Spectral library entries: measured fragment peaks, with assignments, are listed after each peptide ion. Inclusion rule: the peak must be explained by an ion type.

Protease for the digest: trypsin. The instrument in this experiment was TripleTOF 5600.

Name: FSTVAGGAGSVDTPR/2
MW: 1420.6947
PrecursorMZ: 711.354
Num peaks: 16
120.083 14 F immonium
302.136 11 int SVD
318.144 26 b3-H2O
329.182 10 int TVAG
373.218 20 y3
417.212 15 b4-H2O
506.256 11 b5
570.294 7 y5-NH3
731.374 41 y7
802.412 13 y8
859.423 29 y9
916.455 86 y10
969.479 7 y11-H2O
987.485 100 y11
1086.551 16 y12
1187.595 5 y13
ID confidence: almost certain, 99%

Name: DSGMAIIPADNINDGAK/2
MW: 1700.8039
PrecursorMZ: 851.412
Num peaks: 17
260.092 9 b3
347.137 10 int SGMA
390.198 10 y4
444.150 19 b5-H2O
462.159 29 b5
504.233 28 y5
511.251 12 int PADNI
547.252 8 a6
557.247 12 b6-H2O
575.247 32 b6
617.326 12 y6
625.292 8 int PADNIN
731.363 23 y7
846.383 17 y8
1014.483 100 y10
1127.572 33 y11
1240.654 8 y12
ID confidence: almost certain, 99%

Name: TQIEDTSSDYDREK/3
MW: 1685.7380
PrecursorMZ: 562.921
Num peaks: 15
230.114 100 b2
547.288 24 y4
570.242 21 b5-NH3
663.773 19 y11-H2O^2+
710.351 70 y5
825.370 58 y6
912.410 58 y7
981.445 18 y8-H2O
999.438 66 y8
1083.462 12 y9-NH3
1100.478 42 y9
1215.502 30 y10
1326.550 12 y11-H2O
1344.555 34 y11
1457.645 56 y12
ID confidence: almost certain, 99%

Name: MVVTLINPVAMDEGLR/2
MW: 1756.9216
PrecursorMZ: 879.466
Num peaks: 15
231.112 41 b2
330.186 18 b3
413.220 25 b4-H2O
474.266 36 y4
526.307 22 b5-H2O
544.309 9 b5
589.302 11 y5
657.412 7 b6
890.442 7 y8
987.495 79 y9
1084.496 17 y10-NH3
1101.541 100 y10
1214.616 81 y11
1327.680 13 y12
1428.731 25 y13
ID confidence: almost certain, 99%

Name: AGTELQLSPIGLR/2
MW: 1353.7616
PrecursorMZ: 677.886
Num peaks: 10
230.114 15 b3
341.147 27 b4-H2O
454.233 24 b5-H2O
472.247 22 b5
555.368 40 y5
642.390 100 y6
755.477 95 y7
883.543 93 y8
996.619 15 y9
1125.660 21 y10
ID confidence: almost certain, 99%

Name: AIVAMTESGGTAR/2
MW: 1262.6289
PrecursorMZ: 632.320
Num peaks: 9
548.285 28 y6
623.315 100 p-H2O^2+
677.332 35 y7
778.367 43 y8
860.424 14 b9
909.411 95 y9
980.448 74 y10
1018.474 17 b11
1079.522 53 y11
ID confidence: almost certain, 99%